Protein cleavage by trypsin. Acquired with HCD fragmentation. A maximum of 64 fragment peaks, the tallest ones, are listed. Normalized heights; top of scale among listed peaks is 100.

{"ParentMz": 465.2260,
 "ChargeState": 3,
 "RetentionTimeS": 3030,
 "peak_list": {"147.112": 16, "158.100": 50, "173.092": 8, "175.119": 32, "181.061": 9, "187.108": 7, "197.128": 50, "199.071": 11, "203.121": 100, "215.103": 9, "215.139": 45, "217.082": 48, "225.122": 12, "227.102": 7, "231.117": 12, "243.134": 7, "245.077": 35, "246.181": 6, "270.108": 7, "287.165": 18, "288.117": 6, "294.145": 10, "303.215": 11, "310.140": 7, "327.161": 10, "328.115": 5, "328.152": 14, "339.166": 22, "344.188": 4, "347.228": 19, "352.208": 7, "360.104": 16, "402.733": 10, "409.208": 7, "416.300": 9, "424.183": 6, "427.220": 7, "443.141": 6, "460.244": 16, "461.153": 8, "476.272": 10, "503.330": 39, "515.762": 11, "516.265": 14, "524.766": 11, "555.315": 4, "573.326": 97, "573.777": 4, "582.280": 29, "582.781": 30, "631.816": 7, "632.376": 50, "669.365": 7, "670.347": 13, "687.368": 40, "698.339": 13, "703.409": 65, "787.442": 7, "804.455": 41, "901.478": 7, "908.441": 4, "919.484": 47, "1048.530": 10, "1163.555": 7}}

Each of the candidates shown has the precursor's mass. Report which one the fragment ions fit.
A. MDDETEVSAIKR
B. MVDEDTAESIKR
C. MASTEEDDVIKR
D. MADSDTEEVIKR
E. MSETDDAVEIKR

B, namely MVDEDTAESIKR. b and y ions matched: 4 for A, 17 for B, 4 for C, 4 for D and 4 for E.

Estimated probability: 0.99
Marked peaks: 175.119 -> y1, 303.215 -> y2, 416.300 -> y3, 503.330 -> y4, 632.376 -> y5, 703.409 -> y6, 352.208 -> y6(2+), 804.455 -> y7, 402.733 -> y7(2+), 919.484 -> y8, 460.244 -> y8(2+), 1048.530 -> y9, 524.766 -> y9(2+), 1163.555 -> y10, 582.280 -> y10(2+), 631.816 -> y11(2+), 231.117 -> b2, 901.478 -> y8-H2O, 515.762 -> y9-H2O(2+), 203.121 -> a2, 173.092 -> int TA, 187.108 -> int VD-CO, 199.071 -> int DT-H2O, 215.103 -> int VD, 217.082 -> int DT, 245.077 -> int DE, 270.108 -> int DTA-H2O, 288.117 -> int DTA, 360.104 -> int DED, 461.153 -> int DEDT, 516.265 -> y9-H2O(2+) M+1, 582.781 -> y10(2+) M+1